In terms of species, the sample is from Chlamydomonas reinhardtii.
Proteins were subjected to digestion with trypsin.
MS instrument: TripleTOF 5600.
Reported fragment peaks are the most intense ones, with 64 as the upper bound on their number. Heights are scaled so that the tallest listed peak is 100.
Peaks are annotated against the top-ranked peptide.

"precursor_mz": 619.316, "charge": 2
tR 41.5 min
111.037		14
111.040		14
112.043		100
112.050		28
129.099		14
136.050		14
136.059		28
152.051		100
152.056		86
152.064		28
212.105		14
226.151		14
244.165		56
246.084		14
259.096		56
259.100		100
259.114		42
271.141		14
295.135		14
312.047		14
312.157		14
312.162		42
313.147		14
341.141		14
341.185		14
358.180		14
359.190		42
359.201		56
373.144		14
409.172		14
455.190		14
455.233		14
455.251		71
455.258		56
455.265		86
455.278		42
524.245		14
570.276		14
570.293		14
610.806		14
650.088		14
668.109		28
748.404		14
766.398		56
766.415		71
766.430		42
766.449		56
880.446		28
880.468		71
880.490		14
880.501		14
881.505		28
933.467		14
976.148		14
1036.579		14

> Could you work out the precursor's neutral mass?
Applying (m/z − 1.00728) × 2 yields 1236.617 Da.

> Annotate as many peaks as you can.
244.165 y2 | 455.258 y4 | 570.293 y5 | 766.415 y7 | 880.446 y8 | 259.100 b3 | 341.185 y3-NH3 | 748.404 y7-H2O | 341.141 b4-NH3 | 455.190 b5-NH3 | 610.806 parent-NH3++ | 271.141 int NGV

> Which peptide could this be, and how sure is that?
1) SNGVNPVDPNPK (0.99)

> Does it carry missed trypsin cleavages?
None present.

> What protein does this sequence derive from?
Uncharacterized protein (CHLRE_02g111450v5, A8I382), residues 111 to 122.